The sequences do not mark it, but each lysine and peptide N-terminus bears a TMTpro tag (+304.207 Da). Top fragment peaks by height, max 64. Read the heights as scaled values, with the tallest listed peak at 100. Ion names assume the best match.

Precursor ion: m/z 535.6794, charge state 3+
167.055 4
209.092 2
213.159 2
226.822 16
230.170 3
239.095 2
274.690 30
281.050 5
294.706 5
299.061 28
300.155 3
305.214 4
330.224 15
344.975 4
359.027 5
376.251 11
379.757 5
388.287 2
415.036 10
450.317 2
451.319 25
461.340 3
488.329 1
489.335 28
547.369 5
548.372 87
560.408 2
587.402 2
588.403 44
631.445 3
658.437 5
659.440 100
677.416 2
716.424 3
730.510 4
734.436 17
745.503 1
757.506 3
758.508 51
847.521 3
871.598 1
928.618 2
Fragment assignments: 451.319 = y1 +K, 548.372 = y2 +P, 274.690 = y2 2+, 677.416 = y3 +E, 734.436 = y4 +G, 847.521 = y5 +I, 376.251 = b1 +A, 489.335 = b2 +I, 588.403 = b3 +V, 659.440 = b4 +A, 758.508 = b5 +V, 871.598 = b6 +I, 928.618 = b7 +G, 716.424 = y4-H2O, 461.340 = a2, 560.408 = a3, 631.445 = a4, 730.510 = a5, 213.159 = int. IV, 300.155 = int. IGE, 305.214 = cleaved tag
Shortlist:
- AIVAVIGEPK (almost certain, 99%)
Modified residues: only the fixed ones | Theoretical neutral mass: 1604.0158 Da | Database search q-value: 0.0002 | Protein: Lipoprotein (Bd0050, Q6MRM5) | Position in protein: 40-49 | Species: Bdellovibrio bacteriovorus | Measured neutral mass: 1604.016 Da | Stretches of unproven order: none

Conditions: The sample originates from Bdellovibrio bacteriovorus HD100. The sample: strain: HD100 and K-12 MG1655; material: cell pellet; genotype: wild type; medium: Ca/HEPES buffer. Enzyme used for proteolysis: trypsin. The measurements were made on Orbitrap Fusion Lumos.